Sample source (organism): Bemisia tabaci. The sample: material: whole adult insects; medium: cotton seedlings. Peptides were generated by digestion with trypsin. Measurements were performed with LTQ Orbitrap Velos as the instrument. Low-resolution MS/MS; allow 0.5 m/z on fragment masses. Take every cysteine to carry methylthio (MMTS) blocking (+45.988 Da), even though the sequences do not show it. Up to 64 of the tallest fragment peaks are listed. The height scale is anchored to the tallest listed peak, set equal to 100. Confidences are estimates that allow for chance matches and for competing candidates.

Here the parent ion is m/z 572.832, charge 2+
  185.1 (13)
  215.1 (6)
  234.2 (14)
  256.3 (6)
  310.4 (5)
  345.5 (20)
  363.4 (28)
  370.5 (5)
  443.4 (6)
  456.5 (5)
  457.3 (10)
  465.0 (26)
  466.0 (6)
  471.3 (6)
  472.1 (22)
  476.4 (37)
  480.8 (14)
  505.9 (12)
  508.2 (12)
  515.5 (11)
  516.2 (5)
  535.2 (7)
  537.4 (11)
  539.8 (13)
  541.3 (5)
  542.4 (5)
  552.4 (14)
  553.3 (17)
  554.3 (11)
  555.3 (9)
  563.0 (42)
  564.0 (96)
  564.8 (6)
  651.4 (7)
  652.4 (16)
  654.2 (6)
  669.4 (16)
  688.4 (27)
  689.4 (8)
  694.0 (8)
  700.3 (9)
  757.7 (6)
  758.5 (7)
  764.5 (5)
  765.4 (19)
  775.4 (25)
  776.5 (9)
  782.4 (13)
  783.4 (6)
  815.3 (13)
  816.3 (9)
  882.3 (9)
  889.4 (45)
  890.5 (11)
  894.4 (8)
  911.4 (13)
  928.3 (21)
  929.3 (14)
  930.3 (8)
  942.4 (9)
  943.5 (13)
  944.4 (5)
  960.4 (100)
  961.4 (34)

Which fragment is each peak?
234.2  y2 +SK
476.4  y4 +IE
688.4  y6 +IV
775.4  y7 +S
889.4  y8 +N
960.4  y9 +A
480.8  y9^2
537.4  y10^2 +L
185.1  b2 +AL
256.3  b3 +A
457.3  b5 +NS
669.4  b7 +IV
782.4  b8 +I
911.4  b9 +E
758.5  y7-NH3
942.4  y9-H2O
943.5  y9-NH3
552.4  b6-H2O
553.3  b6-NH3
651.4  b7-H2O
652.4  b7-NH3
764.5  b8-H2O
765.4  b8-NH3
894.4  b9-NH3
564.0  precursor-H2O^2
689.4  y6+i
776.5  y7+i
783.4  b8+i
890.5  y8+i
944.4  y9-NH3+i
961.4  y9+i

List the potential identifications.
ALANSIVIESK (99%)

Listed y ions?
y2, y4, y6, y7, y8, y9 and y10.

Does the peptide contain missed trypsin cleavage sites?
The peptide contains none.

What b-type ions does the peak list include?
b2, b3, b5, b7, b8 and b9.

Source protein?
Apolipophorin (A0A7S5HGH5), residues 1336 to 1346.